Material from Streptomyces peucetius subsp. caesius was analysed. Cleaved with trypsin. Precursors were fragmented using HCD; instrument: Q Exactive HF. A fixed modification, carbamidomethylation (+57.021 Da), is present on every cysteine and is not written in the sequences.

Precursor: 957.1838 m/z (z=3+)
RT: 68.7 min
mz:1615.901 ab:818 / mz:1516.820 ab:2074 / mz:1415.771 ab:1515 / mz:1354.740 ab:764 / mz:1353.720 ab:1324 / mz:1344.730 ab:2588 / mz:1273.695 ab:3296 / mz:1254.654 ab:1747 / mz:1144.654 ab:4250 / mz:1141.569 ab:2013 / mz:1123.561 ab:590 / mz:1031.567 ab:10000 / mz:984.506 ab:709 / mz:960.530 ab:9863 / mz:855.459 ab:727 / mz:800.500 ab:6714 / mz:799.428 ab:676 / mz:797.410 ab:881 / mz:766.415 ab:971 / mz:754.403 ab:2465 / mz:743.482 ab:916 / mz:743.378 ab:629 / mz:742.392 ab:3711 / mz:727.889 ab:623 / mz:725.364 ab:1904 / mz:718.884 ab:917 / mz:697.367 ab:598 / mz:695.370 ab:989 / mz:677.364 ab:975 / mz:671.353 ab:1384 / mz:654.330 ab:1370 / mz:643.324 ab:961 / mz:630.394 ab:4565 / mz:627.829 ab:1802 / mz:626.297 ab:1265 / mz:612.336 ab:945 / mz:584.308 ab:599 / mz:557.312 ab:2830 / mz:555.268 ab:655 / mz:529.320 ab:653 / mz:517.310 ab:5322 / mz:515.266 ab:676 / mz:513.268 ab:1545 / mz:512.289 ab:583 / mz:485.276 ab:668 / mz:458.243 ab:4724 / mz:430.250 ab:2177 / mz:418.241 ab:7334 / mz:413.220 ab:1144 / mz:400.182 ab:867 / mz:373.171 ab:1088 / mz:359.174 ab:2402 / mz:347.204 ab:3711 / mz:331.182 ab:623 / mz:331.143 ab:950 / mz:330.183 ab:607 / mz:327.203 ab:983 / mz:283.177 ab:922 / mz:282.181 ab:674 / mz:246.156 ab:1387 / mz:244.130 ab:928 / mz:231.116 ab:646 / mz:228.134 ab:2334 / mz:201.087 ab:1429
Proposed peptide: AGVMVVNAPTSNIVTAAELACGLLVATAR
Certainty: 0.99
PTMs: only the fixed ones
Explained intensity: 82%
Bond coverage: 22 of 28
Organism: Streptomyces peucetius
Observed mass: 2868.530 Da
Residues the ladder does not order: A1-V3, P9-N12, A28-R29
Fragment annotation:
246.156 → y2+
347.204 → y3+
418.241 → y4+
517.310 → y5+
630.394 → y6+
743.482 → y7+
800.500 → y8+
960.530 → y9+
1031.567 → y10+
1144.654 → y11+
1273.695 → y12+
1344.730 → y13+
1415.771 → y14+
1516.820 → y15+
228.134 → b3+
359.174 → b4+
458.243 → b5+
557.312 → b6+
671.353 → b7+
742.392 → b8+
1141.569 → b12+
1254.654 → b13+
1353.720 → b14+
654.330 → b7-NH3+
725.364 → b8-NH3+
1123.561 → b12-H2O+
331.182 → a4+
430.250 → a5+
529.320 → a6+
201.087 → int AE
231.116 → int VM
244.130 → int TAA
327.203 → int NIV
330.183 → int VMV
331.143 → int CGL
373.171 → int TAAE
400.182 → int PTSN
513.268 → int PTSNI
612.336 → int PTSNIV